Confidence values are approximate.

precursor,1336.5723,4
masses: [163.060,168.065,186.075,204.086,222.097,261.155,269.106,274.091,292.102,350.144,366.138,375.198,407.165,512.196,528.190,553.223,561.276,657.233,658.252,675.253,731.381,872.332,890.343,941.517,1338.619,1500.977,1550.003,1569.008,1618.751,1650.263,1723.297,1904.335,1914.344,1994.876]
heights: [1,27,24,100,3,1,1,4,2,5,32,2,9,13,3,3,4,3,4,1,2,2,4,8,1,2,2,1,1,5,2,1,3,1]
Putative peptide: MHYDQSQPPYYNVTAM[Oxidation]NVPIAVWNGGK with an N-glycan of about 2247 Da, composition not settled (good, 90%)
Annotated peaks:
168.065: HexNAc-2H2O oxonium
186.075: HexNAc-H2O oxonium
204.086: HexNAc oxonium
261.155: y3
269.106: b2
274.091: NeuAc-H2O oxonium
292.102: NeuAc oxonium
366.138: HexHexNAc oxonium
375.198: y4
512.196: HexHexNAcFuc oxonium
528.190: Hex2HexNAc oxonium
561.276: y5
657.233: HexHexNAcNeuAc oxonium
675.253: b5
731.381: y7
872.332: b7-18
890.343: b7
941.517: y9
1650.263: Y1^2+
1723.297: Y1+Fuc^2+
1994.876: Y5^2+

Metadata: Proteolysis: trypsin. Acquired with HCD fragmentation.